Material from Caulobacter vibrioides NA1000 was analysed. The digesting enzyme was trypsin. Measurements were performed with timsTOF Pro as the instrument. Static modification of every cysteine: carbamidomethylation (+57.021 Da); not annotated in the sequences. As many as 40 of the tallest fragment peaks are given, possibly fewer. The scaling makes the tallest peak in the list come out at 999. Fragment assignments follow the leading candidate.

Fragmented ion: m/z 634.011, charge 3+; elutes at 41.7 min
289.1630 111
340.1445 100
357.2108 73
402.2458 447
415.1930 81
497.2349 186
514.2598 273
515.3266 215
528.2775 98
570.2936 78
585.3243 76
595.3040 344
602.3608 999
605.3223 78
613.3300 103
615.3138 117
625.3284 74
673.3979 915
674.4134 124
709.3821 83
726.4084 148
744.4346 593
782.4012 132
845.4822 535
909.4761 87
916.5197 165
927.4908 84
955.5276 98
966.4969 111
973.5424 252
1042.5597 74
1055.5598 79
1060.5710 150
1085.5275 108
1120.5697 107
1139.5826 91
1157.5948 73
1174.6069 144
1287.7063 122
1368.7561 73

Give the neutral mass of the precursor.
The neutral mass is 1899.011 Da, from (m/z − 1.00728) × 3.

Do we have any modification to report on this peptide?
No, none.

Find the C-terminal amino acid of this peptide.
Arginine (R)

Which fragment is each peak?
mz,ion
289.16,y2 +NR
402.25,y3 +L
515.33,y4 +I
602.36,y5 +S
673.40,y6 +A
744.43,y7 +A
845.48,y8 +T
916.52,y9 +A
973.54,y10 +G
1060.57,y11 +S
1174.61,y12 +N
1287.71,y13 +L
415.19,b5
514.26,b6 +V
613.33,b7 +V
726.41,b8 +L
927.49,b10 +NS
955.53,y10-H2O
1042.56,y11-H2O
1157.59,y12-NH3
1368.76,y14-H2O
497.23,b6-NH3
709.38,b8-NH3
909.48,b10-H2O
966.50,b11-H2O
357.21,internal TGVV

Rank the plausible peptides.
ANATGVVLNSGATAASILNR
Reliability: almost certain

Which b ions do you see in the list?
b5, b6, b7, b8 and b10.

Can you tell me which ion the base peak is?
You are looking at y5 at m/z 602.3608, which corresponds to the last 5 residues (SILNR), charge 1+.

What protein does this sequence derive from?
Autotransporter protein (CCNA_00290, A0A0H3C5K7), residues 394 to 413.